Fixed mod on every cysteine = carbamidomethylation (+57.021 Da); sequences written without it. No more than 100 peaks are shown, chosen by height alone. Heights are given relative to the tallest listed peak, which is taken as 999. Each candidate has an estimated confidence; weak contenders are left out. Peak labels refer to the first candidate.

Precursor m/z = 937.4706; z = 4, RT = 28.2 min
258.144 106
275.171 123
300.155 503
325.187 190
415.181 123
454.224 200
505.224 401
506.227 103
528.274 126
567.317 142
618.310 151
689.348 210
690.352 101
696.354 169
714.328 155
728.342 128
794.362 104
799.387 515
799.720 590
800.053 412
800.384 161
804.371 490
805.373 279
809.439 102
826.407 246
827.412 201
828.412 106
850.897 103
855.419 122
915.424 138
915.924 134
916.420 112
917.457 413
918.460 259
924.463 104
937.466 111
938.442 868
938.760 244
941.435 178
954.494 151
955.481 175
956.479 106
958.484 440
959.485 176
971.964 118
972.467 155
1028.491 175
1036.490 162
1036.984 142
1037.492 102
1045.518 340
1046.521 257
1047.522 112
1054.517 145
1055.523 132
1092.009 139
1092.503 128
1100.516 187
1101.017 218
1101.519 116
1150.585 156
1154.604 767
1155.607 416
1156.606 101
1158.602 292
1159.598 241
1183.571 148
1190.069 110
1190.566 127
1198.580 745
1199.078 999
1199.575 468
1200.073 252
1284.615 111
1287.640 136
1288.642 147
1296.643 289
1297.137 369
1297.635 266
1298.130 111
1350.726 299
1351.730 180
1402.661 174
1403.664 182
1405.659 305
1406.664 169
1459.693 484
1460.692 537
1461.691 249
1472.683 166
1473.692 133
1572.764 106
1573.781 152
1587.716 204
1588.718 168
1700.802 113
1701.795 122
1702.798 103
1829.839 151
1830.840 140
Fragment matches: {"826.407": "y7", "941.435": "y8 +D", "1054.517": "y9 +L", "1183.571": "y10 +E", "1284.615": "y11 +T", "1472.683": "y13 +ST", "1587.716": "y14 +D", "794.362": "y14²⁺", "1700.802": "y15 +I", "850.897": "y15²⁺", "1829.839": "y16 +E", "915.424": "y16²⁺", "971.964": "y17²⁺ +I", "1036.490": "y18²⁺ +E", "1100.516": "y19²⁺ +Q", "1198.580": "y21²⁺ +PV", "799.387": "y21³⁺", "1296.643": "y23²⁺ +PV", "958.484": "b10", "528.274": "b11²⁺ +P", "1154.604": "b12 +V", "1350.726": "b14 +PV", "258.144": "y2-H2O", "728.342": "y13-NH3²⁺", "1092.009": "y19-NH3²⁺", "1287.640": "y23-H2O²⁺", "325.187": "internal-PVQ", "415.181": "internal-ELDG", "567.317": "internal-PVQEI", "696.354": "internal-PVQEIE", "799.720": "y21³⁺ M+1", "800.053": "y21³⁺ M+2", "800.384": "y21³⁺ M+3", "827.412": "y7 M+1", "828.412": "y7 M+2", "915.924": "y16²⁺ M+1", "916.420": "y16²⁺ M+2", "959.485": "b10 M+1", "972.467": "y17²⁺ M+1", "1036.984": "y18²⁺ M+1", "1037.492": "y18²⁺ M+2", "1055.523": "y9 M+1", "1092.503": "y19-NH3²⁺ M+1", "1101.017": "y19²⁺ M+1", "1101.519": "y19²⁺ M+2", "1155.607": "b12 M+1", "1156.606": "b12 M+2", "1199.078": "y21²⁺ M+1", "1199.575": "y21²⁺ M+2", "1200.073": "y21²⁺ M+3", "1297.137": "y23²⁺ M+1", "1297.635": "y23²⁺ M+2", "1298.130": "y23²⁺ M+3", "1351.730": "b14 M+1", "1473.692": "y13 M+1", "1588.718": "y14 M+1", "1701.795": "y15 M+1", "1702.798": "y15 M+2", "1830.840": "y16 M+1"}
Candidates:
* TVSAAAAEKEPVPVPVQEIEIDSTTELDGHQEVEK with an M+1 precursor (confidence 0.90)
Calculated mass: 3744.8582 Da
Species: Homo sapiens
Neutral mass: 3745.853 Da (M+1 peak)
Residues whose order the peaks leave open: T1-E10, P13-V14, P15-V16, S23-T24, G29-K35

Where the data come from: Source species: Homo sapiens. Sample details: run type: fraction series; strain: Hep3B; material: cells; health: hepatocellular carcinoma; method: Q Exactive, data-dependent LC-MS/MS; fraction: fraction 21. MS/MS fragmentation: HCD.